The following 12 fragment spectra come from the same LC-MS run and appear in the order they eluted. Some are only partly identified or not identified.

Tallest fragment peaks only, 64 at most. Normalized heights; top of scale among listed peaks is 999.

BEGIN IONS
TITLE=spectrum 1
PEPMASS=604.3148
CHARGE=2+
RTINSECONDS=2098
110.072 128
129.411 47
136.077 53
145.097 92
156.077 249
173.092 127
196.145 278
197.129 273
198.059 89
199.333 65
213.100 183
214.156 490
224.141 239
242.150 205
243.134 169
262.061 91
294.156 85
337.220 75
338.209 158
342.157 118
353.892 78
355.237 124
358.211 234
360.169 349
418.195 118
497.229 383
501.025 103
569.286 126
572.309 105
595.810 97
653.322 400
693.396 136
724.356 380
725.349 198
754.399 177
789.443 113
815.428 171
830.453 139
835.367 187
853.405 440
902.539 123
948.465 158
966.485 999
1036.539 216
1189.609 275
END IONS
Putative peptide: QLLEAGVHFGH
Confidence: very high
Peak labels: 110.072 = imm H, 156.077 = y1, 213.100 = y2, 214.156 = a2, 224.141 = b2-H2O, 242.150 = b2, 243.134 = LE internal, 294.156 = GVH internal, 338.209 = b3-NH3, 342.157 = y3-H2O, 355.237 = b3, 360.169 = y3, 418.195 = y8-H2O++, 497.229 = y4, 595.810 = precursor-NH3++, 653.322 = y6, 693.396 = b7-H2O, 724.356 = y7, 830.453 = b8-H2O, 853.405 = y8, 966.485 = y9

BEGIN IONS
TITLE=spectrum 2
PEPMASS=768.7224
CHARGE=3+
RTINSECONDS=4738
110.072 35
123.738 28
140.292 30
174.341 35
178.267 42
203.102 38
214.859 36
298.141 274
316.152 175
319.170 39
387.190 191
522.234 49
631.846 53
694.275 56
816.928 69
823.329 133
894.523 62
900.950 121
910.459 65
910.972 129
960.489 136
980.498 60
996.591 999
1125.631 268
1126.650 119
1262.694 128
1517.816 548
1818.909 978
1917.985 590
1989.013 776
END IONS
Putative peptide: DSIAVGEDGPTHEPIEQLAGLR
Confidence: high
Peak labels: 110.072 = imm H, 298.141 = b3-H2O, 316.152 = b3, 387.190 = b4, 631.846 = y11++, 816.928 = y15++, 900.950 = y17-H2O++, 996.591 = y9, 1125.631 = y10, 1262.694 = y11, 1517.816 = y14, 1818.909 = y17, 1917.985 = y18, 1989.013 = y19

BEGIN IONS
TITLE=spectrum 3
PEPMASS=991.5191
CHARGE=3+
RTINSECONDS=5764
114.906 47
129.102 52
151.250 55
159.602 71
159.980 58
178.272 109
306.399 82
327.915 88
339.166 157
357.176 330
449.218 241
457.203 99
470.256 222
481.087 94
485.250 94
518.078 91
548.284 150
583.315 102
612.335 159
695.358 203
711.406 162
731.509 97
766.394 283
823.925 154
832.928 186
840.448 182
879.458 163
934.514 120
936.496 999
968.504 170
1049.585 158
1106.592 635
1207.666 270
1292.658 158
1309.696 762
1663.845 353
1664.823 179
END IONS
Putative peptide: EGK[+42.0106]IKPGDTIVEPTSGNTGIGLAFVC[+57.0215]AAK
Confidence: low
Peak labels: 129.102 = y1-H2O, 339.166 = b3-H2O, 357.176 = b3, 449.218 = y4, 457.203 = PTSGN internal, 470.256 = b4, 548.284 = y5, 695.358 = y6, 766.394 = y7, 936.496 = y9, 968.504 = b9, 1049.585 = y10, 1106.592 = y11, 1292.658 = b12-NH3, 1309.696 = b12, 1663.845 = y17

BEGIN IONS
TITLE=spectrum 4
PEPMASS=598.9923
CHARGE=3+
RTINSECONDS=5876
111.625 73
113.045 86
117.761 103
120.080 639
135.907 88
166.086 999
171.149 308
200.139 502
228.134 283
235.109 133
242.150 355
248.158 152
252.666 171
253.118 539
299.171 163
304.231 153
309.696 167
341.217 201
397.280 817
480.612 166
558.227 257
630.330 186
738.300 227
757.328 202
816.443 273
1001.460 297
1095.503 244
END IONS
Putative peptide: NILLQVLDDGHLTDTK
Confidence: moderate
Peak labels: 200.139 = a2, 228.134 = b2, 248.158 = y2, 341.217 = b3, 1001.460 = y9

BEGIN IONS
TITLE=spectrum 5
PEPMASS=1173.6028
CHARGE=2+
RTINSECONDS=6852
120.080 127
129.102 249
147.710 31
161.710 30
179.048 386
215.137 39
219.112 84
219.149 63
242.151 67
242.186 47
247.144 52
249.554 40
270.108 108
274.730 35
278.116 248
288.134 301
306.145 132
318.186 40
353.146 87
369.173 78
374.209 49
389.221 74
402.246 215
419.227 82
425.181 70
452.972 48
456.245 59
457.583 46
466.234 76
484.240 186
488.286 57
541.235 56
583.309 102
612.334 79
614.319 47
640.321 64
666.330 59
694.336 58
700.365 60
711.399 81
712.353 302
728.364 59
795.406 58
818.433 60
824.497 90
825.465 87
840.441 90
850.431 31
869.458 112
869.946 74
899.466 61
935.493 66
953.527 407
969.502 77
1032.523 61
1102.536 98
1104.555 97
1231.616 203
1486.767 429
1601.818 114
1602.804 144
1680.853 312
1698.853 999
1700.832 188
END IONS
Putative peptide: IKPGDTIVEPTSGNTGIGLAFVC[+57.0215]
Confidence: high
Peak labels: 120.080 = imm F, 179.048 = y1, 242.151 = GLA internal, 242.186 = b2, 270.108 = PGD internal, 278.116 = y2, 425.181 = y3, 484.240 = PGDTI internal, 583.309 = PGDTIV internal, 612.334 = b6, 666.330 = y6, 824.497 = b8, 869.458 = b18++, 953.527 = b9, 1680.853 = b17

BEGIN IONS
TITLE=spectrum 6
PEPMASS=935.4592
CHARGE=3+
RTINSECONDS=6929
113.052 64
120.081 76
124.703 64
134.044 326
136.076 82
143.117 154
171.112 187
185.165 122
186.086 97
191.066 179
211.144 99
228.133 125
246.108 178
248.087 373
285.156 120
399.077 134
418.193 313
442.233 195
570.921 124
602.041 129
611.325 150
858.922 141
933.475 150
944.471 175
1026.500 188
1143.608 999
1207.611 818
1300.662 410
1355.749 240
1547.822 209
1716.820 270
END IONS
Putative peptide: SGTLTYEAVHQLTEEGIGQTTAVGIGGD
Confidence: high
Peak labels: 134.044 = y1, 136.076 = imm Y, 191.066 = y2, 228.133 = GIG internal, 246.108 = b3, 248.087 = y3, 285.156 = GIGG internal, 418.193 = y5, 442.233 = b5-H2O, 858.922 = b16++, 1300.662 = b12, 1716.820 = b16

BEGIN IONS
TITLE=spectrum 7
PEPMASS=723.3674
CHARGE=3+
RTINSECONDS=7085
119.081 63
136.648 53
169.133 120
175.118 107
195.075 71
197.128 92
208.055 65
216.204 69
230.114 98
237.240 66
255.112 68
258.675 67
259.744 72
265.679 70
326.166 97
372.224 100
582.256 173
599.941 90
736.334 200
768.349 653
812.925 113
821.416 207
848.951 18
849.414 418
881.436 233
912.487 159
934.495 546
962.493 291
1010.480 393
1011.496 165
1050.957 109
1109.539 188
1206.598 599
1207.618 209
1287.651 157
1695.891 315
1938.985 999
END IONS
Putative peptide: no confident match

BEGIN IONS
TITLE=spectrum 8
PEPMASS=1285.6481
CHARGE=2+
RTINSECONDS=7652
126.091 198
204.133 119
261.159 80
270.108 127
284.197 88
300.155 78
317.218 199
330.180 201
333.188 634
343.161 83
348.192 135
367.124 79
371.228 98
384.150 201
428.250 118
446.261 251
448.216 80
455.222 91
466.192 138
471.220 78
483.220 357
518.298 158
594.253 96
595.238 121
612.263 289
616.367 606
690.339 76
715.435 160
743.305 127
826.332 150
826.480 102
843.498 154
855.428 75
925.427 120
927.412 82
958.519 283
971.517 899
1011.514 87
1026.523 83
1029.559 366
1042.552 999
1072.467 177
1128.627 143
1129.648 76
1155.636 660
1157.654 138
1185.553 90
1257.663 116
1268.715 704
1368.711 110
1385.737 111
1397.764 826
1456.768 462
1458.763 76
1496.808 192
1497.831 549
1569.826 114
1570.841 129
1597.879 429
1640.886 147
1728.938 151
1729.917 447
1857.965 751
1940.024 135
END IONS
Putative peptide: VMPGDNVEMTVELIAPIAIEDGTR
Confidence: very high
Peak labels: 270.108 = PGD internal, 333.188 = y3, 343.161 = NVE internal, 384.150 = PGDN internal, 448.216 = y4, 483.220 = PGDNV internal, 612.263 = PGDNVE internal, 690.339 = y6, 971.517 = y9, 1042.552 = y10, 1155.636 = y11, 1268.715 = y12, 1397.764 = y13, 1597.879 = y15, 1857.965 = y17

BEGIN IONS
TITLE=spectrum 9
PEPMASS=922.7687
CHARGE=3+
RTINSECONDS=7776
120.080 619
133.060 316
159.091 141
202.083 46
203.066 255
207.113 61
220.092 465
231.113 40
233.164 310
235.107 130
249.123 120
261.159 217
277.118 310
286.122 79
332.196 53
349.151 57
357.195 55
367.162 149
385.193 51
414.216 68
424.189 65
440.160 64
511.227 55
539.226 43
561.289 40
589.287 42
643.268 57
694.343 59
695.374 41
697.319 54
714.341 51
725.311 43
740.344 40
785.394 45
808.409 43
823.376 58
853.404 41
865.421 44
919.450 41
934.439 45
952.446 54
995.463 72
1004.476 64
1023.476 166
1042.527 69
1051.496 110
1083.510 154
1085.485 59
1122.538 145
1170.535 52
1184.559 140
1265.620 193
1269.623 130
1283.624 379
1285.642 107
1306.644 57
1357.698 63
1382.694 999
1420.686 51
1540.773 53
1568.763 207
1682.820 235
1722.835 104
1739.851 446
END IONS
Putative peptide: LFADELEGAHTVVWNGPMGVFEFSN
Confidence: very high
Peak labels: 120.080 = imm F, 133.060 = y1, 159.091 = imm W, 202.083 = y2-H2O, 203.066 = y2-NH3, 207.113 = FS-CO internal, 220.092 = y2, 233.164 = a2, 235.107 = FS internal, 249.123 = FE-CO internal, 261.159 = b2, 277.118 = FE internal, 286.122 = GPM internal, 332.196 = b3, 349.151 = y3-H2O, 367.162 = y3, 424.189 = FEF internal, 643.268 = y5, 725.311 = y6-NH3, 1083.510 = b10, 1184.559 = b11, 1265.620 = b12-H2O, 1283.624 = b12, 1382.694 = b13, 1540.773 = a14, 1568.763 = b14, 1682.820 = b15

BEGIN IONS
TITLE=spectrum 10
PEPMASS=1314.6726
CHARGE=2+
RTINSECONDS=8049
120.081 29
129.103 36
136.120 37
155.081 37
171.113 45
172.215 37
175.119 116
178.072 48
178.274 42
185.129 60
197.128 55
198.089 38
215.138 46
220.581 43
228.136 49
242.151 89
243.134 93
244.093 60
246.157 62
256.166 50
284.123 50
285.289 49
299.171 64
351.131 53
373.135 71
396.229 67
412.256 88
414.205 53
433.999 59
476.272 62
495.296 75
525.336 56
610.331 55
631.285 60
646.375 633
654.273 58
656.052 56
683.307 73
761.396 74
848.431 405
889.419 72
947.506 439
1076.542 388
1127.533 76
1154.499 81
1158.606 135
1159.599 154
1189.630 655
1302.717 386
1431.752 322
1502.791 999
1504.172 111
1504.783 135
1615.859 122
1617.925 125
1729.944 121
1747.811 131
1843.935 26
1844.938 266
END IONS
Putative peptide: IENQEGIDNIAEILEVSDGLMVAR
Confidence: high
Peak labels: 171.113 = GI internal, 175.119 = y1, 185.129 = IA internal, 215.138 = a2, 228.136 = NI internal, 243.134 = b2, 244.093 = EN internal, 246.157 = y2, 299.171 = NIA internal, 476.272 = y4, 646.375 = y6, 654.273 = b6-NH3, 761.396 = y7, 848.431 = y8, 947.506 = y9, 1076.542 = y10, 1189.630 = y11, 1302.717 = y12, 1431.752 = y13, 1502.791 = y14, 1615.859 = y15, 1729.944 = y16, 1844.938 = y17

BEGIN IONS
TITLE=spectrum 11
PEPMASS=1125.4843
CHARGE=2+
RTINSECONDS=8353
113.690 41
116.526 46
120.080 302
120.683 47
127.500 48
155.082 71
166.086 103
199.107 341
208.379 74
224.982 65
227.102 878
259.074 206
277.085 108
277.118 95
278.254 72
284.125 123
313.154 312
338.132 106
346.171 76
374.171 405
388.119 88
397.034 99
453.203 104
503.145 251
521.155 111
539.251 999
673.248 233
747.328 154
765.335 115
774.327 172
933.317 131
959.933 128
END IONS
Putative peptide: EM[+15.9949]EDLGFTDFNLGPEPEFF
Confidence: high
Peak labels: 120.080 = imm F, 155.082 = GP internal, 166.086 = y1, 199.107 = PE-CO internal, 227.102 = PE internal, 259.074 = b2-H2O, 277.085 = b2, 277.118 = EF internal, 284.125 = GPE internal, 313.154 = y2, 374.171 = PEF internal, 388.119 = b3-H2O, 503.145 = b4-H2O, 521.155 = b4, 539.251 = y4, 673.248 = b6-H2O, 747.328 = y6-H2O, 765.335 = y6, 774.327 = b7-CH4SO

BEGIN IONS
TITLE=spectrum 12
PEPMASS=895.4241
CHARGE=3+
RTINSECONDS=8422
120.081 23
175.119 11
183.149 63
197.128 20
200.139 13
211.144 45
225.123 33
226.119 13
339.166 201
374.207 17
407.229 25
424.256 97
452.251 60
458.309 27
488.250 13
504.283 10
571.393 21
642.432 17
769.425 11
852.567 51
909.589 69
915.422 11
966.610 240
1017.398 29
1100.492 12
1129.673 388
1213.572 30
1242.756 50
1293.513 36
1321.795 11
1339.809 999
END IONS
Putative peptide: TALTDVTTQFVTIFESMDNEYMK
Confidence: low
Peak labels: 120.081 = imm F, 1017.398 = y8, 1293.513 = y10

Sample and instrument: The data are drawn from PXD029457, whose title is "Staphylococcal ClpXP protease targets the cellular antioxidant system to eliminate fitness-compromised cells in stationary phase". The specimen is from Staphylococcus aureus. The peptides come from proteins digested with trypsin. Spectrometer: Orbitrap Fusion Lumos.